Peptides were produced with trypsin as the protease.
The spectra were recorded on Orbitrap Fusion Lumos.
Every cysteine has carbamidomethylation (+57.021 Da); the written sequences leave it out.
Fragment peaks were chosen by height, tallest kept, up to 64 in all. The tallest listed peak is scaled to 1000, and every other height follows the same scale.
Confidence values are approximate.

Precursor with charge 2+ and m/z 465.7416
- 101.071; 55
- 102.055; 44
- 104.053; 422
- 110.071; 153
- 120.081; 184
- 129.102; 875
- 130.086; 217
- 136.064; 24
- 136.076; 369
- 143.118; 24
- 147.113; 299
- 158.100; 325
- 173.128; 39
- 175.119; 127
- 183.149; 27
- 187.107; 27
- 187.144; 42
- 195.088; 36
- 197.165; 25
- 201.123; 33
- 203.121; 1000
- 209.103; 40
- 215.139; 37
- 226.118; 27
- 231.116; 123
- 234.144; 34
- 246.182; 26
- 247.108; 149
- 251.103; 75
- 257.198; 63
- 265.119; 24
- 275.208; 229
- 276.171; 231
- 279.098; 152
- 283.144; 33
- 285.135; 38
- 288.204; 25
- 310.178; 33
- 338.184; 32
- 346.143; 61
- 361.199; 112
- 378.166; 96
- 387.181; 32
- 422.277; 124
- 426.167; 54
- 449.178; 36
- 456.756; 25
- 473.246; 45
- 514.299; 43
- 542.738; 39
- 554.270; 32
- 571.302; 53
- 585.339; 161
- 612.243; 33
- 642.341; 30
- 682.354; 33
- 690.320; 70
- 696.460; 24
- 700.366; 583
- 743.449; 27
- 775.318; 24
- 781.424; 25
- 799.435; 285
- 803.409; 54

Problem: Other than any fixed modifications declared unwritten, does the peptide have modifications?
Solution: None to report.

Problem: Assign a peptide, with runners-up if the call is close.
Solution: MVDYFKK (prob. 0.99)

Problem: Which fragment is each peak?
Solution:
203.121 → a2+
129.102 → y1-H2O+
700.366 → y5+
104.053 → imm(M)
136.076 → imm(Y)
147.113 → y1+
799.435 → y6+
276.171 → internal FK
275.208 → y2+
130.086 → y1-NH3+
120.081 → imm(F)
585.339 → y4+
279.098 → internal DY
422.277 → y3+
231.116 → b2+
378.166 → internal VDY
251.103 → internal DY-CO
257.198 → y2-H2O+
346.143 → b3+
426.167 → internal DYF
682.354 → y5-H2O+
781.424 → y6-H2O+